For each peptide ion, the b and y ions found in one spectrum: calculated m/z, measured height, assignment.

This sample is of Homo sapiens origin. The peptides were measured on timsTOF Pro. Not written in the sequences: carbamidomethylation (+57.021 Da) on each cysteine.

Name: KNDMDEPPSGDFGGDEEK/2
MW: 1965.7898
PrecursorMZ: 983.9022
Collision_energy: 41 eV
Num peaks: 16
276.155 839 y2
358.172 403 b3
405.198 764 y3
489.213 277 b4
604.240 680 b5
634.268 369 y6
733.282 999 b6
781.336 571 y7
830.335 185 b7
927.388 420 b8
1014.420 218 b9
1137.469 470 y11
1186.468 470 b11
1234.522 353 y12
1363.565 437 y13
1478.592 470 y14

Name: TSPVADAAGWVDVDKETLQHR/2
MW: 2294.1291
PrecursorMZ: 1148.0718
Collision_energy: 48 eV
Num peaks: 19
286.140 624 b3
385.208 694 b4
440.236 513 y3
456.245 375 b5
553.320 389 y4
571.272 389 b6
642.309 749 b7
654.368 555 y5
713.346 763 b8
770.368 666 b9
783.411 153 y6
911.506 569 y7
956.447 305 b10
1026.533 500 y8
1055.516 527 b11
1125.601 402 y9
1269.611 888 b13
1339.696 999 y11
1582.797 638 y13

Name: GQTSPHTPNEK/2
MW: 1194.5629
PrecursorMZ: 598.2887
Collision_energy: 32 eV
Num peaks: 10
390.198 295 y3
471.220 228 b5
487.251 999 y4
588.299 628 y5
608.279 276 b6
725.358 238 y6
822.410 552 y7
909.442 105 y8
920.422 609 b9
1010.490 837 y9

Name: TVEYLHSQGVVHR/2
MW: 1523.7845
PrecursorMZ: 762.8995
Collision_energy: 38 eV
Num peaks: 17
312.178 218 y2
330.166 388 b3
411.246 319 y3
493.229 452 b4
510.315 271 y4
567.336 356 y5
606.313 276 b5
695.395 393 y6
743.372 69 b6
782.427 999 y7
830.404 213 b7
919.486 638 y8
958.463 53 b8
1032.570 58 y9
1195.633 276 y10
1213.621 255 b11
1324.676 53 y11

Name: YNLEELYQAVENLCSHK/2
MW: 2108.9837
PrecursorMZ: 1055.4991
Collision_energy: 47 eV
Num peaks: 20
278.114 562 b2
284.172 544 y2
371.204 598 y3
391.198 303 b3
520.240 357 b4
531.234 999 y4
644.318 820 y5
649.283 366 b5
758.361 669 y6
762.367 794 b6
887.404 651 y7
925.430 357 b7
986.472 321 y8
1053.489 89 b8
1057.510 553 y9
1124.526 410 b9
1185.568 375 y10
1223.594 98 b10
1348.631 419 y11
1461.715 277 y12

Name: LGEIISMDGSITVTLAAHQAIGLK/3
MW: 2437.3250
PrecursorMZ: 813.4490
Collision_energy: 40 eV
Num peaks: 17
260.197 977 y2
300.155 966 b3
413.239 483 b4
430.302 329 y4
501.340 274 y5
561.835 999 y11++
613.356 626 b6
629.398 560 y6
766.457 285 y7
837.494 637 y8
908.531 241 y9
957.012 746 y19++
969.504 351 b19++
1013.554 252 y20++
1021.615 450 y10
1322.779 461 y13
1694.944 110 y17

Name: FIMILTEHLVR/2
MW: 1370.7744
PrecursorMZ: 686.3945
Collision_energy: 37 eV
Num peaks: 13
261.160 432 b2
274.187 219 y2
387.271 161 y3
392.200 519 b3
505.284 435 b4
524.330 168 y4
653.373 374 y5
719.416 129 b6
754.421 979 y6
867.505 999 y7
980.589 326 y8
1098.602 145 b9
1111.629 226 y9

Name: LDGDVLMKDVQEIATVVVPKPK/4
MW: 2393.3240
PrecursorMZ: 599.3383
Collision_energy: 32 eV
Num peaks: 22
244.166 635 y2
286.140 372 b3
372.261 229 y3
401.167 381 b4
469.313 931 y4
469.805 576 y9++
500.235 195 b5
568.382 474 y5
607.808 525 b11++
613.319 102 b6
667.450 500 y6
672.329 770 b12++
728.871 432 b13++
744.360 415 b7
764.390 245 b14++
766.519 415 y7
864.448 593 b16++
867.566 279 y8
872.455 229 b8
938.603 330 y9
1051.687 728 y10
1086.550 999 b10

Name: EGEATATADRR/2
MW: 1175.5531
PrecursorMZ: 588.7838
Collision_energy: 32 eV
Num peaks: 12
316.114 591 b3
331.220 408 y2
387.151 295 b4
446.247 520 y3
517.284 155 y4
559.236 760 b6
618.332 999 y5
660.284 450 b7
689.369 183 y6
790.417 732 y7
990.496 310 y9
1002.449 577 b10

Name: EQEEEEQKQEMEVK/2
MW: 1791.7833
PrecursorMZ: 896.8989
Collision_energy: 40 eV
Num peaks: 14
246.181 213 y2
375.224 808 y3
387.151 999 b3
506.264 255 y4
516.194 234 b4
635.307 999 y5
645.236 978 b5
763.365 213 y6
902.337 489 b7
1019.519 744 y8
1030.432 744 b8
1148.562 638 y9
1406.647 489 y11
1547.617 595 b12